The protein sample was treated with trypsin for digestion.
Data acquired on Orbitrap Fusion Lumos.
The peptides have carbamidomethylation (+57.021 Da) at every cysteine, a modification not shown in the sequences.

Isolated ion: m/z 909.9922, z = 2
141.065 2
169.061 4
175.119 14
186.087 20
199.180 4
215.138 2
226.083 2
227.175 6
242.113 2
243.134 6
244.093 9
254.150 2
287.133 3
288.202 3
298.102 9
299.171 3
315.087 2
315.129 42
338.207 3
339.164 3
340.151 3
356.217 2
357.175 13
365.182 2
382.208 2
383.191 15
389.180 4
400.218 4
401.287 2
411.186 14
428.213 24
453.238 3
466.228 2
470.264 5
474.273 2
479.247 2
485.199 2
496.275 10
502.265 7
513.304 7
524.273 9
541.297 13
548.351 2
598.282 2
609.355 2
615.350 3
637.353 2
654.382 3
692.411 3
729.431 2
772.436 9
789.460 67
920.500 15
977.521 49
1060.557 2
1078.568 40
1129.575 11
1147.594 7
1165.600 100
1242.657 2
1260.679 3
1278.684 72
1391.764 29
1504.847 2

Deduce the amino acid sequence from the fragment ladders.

The neutral mass is 1817.970 Da for the 2+ precursor at m/z 909.9922.

The y series is read from the C-terminus and starts from water plus a proton (19.018):
y1 175.119: +156.101 = R
y2 288.202: +113.083 = L/I
y3 401.287: +113.085 = L/I
y4 548.351: +147.064 = F
y6 692.411: +144.060 = tentatively G + S, order unknown
y7 789.460: +97.049 = P
y8 920.500: +131.040 = M
y9 977.521: +57.021 = G
y10 1078.568: +101.047 = T
y11 1165.600: +87.032 = S
y12 1278.684: +113.084 = L/I
y13 1391.764: +113.080 = L/I
y14 1504.847: +113.083 = L/I
Last y ion to MH+: 314.13 = tentatively Q + W, order unknown

b ions: N-terminus first, starting mass one proton (1.007):
b2 186.087: +185.080 = tentatively A + N, or G + Q, order unknown
b3 315.129: +129.042 = E
b4 428.213: +113.084 = L/I
b5 541.297: +113.084 = L/I
b6 654.382: +113.085 = L/I

That gives {185.080}ELLLSTGMP{144.060}FLLR; these steps do not settle the rest. Leu and Ile weigh the same, so both are written L.

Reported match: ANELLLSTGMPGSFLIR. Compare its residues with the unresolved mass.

185.080 = AN (calculated 185.080)
144.060 = GS (calculated 144.053)
The whole peptide comes to 1817.971 Da, against 1817.970 measured.

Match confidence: 0.99
Ion assignments: 169.061 b2-17 | 175.119 y1 | 186.087 b2 | 199.180 int(LL-28) | 215.138 int(EL-28) | 226.083 int(NE-18) | 227.175 int(LL) | 242.113 int(PGS) | 243.134 int(EL) | 244.093 int(NE) | 287.133 a3 | 288.202 y2 | 298.102 b3-17 | 315.129 b3 | 338.207 int(ELL-18) | 339.164 int(NEL-18) | 356.217 int(ELL) | 357.175 int(NEL) | 389.180 int(PGSF) | 400.218 a4 | 401.287 y3 | 411.186 b4-17 | 428.213 b4 | 502.265 int(PGSFL) | 513.304 a5 | 524.273 b5-17 | 541.297 b5 | 548.351 y4 | 615.350 int(PGSFLI) | 637.353 b6-17 | 654.382 b6 | 692.411 y6 | 772.436 y7-17 | 789.460 y7 | 920.500 y8 | 977.521 y9 | 1060.557 y10-18 | 1078.568 y10 | 1147.594 y11-18 | 1165.600 y11 | 1260.679 y12-18 | 1278.684 y12 | 1391.764 y13 | 1504.847 y14